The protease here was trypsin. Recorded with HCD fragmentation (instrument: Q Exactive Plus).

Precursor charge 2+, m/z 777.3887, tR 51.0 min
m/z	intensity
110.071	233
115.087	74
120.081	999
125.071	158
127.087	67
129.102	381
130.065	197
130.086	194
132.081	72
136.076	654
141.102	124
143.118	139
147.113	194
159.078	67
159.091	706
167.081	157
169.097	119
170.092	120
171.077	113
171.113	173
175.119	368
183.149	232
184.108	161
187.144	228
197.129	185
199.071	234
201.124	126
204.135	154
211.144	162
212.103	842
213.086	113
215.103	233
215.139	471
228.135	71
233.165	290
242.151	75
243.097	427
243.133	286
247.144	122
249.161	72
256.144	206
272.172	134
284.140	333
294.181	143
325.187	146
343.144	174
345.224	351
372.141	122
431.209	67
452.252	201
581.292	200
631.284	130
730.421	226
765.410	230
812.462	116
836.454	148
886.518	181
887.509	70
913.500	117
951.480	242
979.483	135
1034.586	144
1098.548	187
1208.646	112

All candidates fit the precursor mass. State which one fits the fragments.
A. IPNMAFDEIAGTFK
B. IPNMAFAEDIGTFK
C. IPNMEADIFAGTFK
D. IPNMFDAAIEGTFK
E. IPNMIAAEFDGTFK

Option D, IPNMFDAAIEGTFK. Match counts for b and y ions: 7 for A, 6 for B, 6 for C, 10 for D and 6 for E.

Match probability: 0.99
Labelled peaks: 147.11 is y1 | 294.18 is y2 | 452.25 is y4 | 581.29 is y5 | 765.41 is y7 | 836.45 is y8 | 951.48 is y9 | 1098.55 is y10 | 211.14 is b2 | 325.19 is b3 | 129.10 is y1-H2O | 130.09 is y1-NH3 | 183.15 is a2 | 343.14 is internal PNM | 120.08 is immonium F